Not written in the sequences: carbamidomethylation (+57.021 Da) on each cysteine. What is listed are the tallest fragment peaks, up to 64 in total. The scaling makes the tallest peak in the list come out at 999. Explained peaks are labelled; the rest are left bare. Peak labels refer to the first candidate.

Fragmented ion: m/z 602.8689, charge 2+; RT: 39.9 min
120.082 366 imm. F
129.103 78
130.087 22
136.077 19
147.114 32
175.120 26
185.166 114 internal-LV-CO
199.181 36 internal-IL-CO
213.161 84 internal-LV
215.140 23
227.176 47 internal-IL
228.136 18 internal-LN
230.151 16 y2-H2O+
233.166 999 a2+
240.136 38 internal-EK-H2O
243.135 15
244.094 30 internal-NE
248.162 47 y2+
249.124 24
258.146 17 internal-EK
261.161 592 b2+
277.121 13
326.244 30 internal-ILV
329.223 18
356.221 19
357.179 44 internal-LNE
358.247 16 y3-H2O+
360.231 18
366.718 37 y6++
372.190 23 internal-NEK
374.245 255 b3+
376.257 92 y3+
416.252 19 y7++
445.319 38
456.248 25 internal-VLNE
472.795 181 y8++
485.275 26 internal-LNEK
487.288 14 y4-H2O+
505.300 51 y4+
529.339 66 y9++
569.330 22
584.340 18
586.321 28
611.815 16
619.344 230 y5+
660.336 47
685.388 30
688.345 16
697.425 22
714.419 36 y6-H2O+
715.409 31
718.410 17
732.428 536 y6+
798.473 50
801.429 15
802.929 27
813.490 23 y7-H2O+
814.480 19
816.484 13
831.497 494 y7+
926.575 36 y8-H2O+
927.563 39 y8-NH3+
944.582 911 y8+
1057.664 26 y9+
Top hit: FILVLNEKKT 0.99
Monoisotopic mass: 1203.7227 Da; Precursor mass error: +0.4 ppm; From protein: DNA repair protein XRCC4 (XRCC4, Q13426); Position in protein: 180-189; Species: Homo sapiens; Order taken from the database: K9-T10

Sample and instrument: In terms of species, the sample is from Homo sapiens. The data were collected using HCD fragmentation.